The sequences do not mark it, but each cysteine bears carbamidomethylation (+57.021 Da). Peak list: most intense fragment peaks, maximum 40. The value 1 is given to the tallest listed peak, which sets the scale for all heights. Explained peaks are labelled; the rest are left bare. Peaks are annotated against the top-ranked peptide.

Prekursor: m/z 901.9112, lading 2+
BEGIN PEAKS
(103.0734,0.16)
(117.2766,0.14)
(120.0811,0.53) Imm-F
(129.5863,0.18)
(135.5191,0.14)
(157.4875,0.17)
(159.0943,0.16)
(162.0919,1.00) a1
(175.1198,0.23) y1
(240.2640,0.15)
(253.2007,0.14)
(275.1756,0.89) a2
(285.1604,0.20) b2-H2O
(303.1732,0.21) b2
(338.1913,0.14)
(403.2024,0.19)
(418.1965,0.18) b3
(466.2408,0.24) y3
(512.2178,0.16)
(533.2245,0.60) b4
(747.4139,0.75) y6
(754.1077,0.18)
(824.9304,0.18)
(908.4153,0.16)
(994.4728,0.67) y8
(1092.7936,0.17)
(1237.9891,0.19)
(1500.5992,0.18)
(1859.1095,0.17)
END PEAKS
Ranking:
* (ac)-FLDDFESCPALYQR (0.90)
Elemental formula: C81H115N19O26S
Monoisotopic mass: 1801.7981 Da
Error: +5.4 ppm
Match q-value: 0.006
Organism: Homo sapiens
Order not fixed by the main ion series: F1-L2, F5-E6, S7-C8, P9-L11, Y12-Q13

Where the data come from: The biological material was derived from Homo sapiens. Sample conditions: run type: fraction series; material: kidney cortex biopsy, pooled; fraction: gel slice 21. Protein digestion was performed with trypsin. The experiment used Q Exactive HF as its mass spectrometer.